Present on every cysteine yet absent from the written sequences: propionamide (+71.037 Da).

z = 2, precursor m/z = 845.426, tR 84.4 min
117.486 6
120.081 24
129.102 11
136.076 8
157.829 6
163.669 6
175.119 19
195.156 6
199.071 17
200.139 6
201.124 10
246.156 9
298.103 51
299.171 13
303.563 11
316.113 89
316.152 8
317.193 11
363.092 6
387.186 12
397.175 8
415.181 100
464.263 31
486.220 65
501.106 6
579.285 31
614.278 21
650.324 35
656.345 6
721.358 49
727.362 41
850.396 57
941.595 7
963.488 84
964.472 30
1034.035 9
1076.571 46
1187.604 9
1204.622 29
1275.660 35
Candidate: [Acetyl]-GSEVAQLLEAADFAAR [99%]
Calculated monoisotopic mass: 1688.8370 Da
Matched intensity: 85%
Backbone bonds with an ion: 13 of 15
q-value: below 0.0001
Neutral mass: 1688.837 Da
Residues whose order the peaks leave open: G1-E3
Matched peaks: imm F (120.081), y1 (175.119), y2 (246.156), b3-H2O (298.103), internal VAQ (299.171), b3 (316.113), internal SEV (316.152), y3 (317.193), a4 (387.186), b4-H2O (397.175), b4 (415.181), y4 (464.263), b5 (486.220), y5 (579.285), b6 (614.278), y6 (650.324), y7 (721.358), b7 (727.362), y8 (850.396), y9 (963.488), y10 (1076.571), y11-NH3 (1187.604), y11 (1204.622), y12 (1275.660)

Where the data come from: Source species: Bos taurus. The proteins underwent trypsin digestion. Data were collected on Q Exactive HF.